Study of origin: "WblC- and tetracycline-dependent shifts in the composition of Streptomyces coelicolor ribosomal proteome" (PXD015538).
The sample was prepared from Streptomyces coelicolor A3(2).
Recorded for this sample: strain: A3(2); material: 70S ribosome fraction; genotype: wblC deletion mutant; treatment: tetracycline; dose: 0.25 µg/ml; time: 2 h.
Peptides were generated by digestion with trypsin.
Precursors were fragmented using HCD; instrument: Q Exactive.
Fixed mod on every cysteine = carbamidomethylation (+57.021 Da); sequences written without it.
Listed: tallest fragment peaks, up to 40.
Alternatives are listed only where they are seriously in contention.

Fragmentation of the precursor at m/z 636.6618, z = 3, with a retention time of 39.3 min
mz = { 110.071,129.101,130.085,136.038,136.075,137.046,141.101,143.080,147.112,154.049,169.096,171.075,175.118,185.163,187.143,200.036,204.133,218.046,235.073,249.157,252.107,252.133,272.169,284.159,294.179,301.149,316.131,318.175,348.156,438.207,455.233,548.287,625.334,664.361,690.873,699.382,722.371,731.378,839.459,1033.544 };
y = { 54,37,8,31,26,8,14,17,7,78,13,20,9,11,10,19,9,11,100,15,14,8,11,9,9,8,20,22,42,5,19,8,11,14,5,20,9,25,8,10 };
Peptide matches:
1) SM[Oxidation]IVPAM[Oxidation]LGHTIAVHNGK, probability 99%
Modified residues: oxidation on M2 and oxidation on M7
Precursor mass error: -6.4 ppm
Matched intensity: 62%
Bond coverage: 10 of 17
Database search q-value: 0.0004
Source protein: Small ribosomal subunit protein uS19 (rpsS, Q9L0D6)
Residues: 38-55
Organism: Streptomyces coelicolor
Residues whose order the peaks leave open: S1-M2, P5-L8, G9-H10, T11-I12, A13-V14
Ions assigned:
m/z 110.071: H immonium
m/z 129.101: y(1)-H2O
m/z 130.085: y(1)-NH3
m/z 141.101: internal-PA-CO
m/z 147.112: y(1)
m/z 169.096: internal-PA
m/z 171.075: b(2)-CH4SO
m/z 204.133: y(2)
m/z 235.073: b(2)
m/z 252.107: internal-HN
m/z 284.159: b(3)-CH4SO
m/z 301.149: y(3)-NH3
m/z 316.131: internal-PAM[Oxidation]
m/z 318.175: y(3)
m/z 348.156: b(3)
m/z 438.207: y(4)-NH3
m/z 455.233: y(4)
m/z 625.334: y(6)
m/z 699.382: y(14)-CH4SO^2
m/z 722.371: y(14)-H2O^2
m/z 731.378: y(14)^2
m/z 839.459: y(8)
m/z 1033.544: y(10)